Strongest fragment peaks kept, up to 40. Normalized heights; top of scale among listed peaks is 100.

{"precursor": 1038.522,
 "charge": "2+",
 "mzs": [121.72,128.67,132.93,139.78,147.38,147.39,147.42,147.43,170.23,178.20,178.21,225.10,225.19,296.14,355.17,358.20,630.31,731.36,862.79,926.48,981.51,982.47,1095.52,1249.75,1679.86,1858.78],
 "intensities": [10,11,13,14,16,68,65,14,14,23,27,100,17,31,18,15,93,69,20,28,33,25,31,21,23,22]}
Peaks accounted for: 630.31 -> y5, 731.36 -> y6 +T, 981.51 -> y8 +HL, 1679.86 -> y14, 926.48 -> y16 2+ +AT, 225.10 -> b2 +SH, 296.14 -> b3 +A, 982.47 -> b9
Peptide call: SHATNQETILHLTPEQEK - very likely
Mods: none; Molecular formula: C88H142N26O32; Share of listed intensity explained: 49%; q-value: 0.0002; Organism: Trichoplusia ni

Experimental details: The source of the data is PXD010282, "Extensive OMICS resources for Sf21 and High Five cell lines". The study covers Spodoptera frugiperda and Trichoplusia ni. Experimental condition: strain: High Five; material: cells; extract: tryptic peptides, high pH reversed-phase prefractionated; method: MaxQuant Andromeda peak list, HCD FTMS. Proteins were digested with trypsin. Peaks come from MaxQuant's processed lists, in which most multiply charged fragments are given as 1+.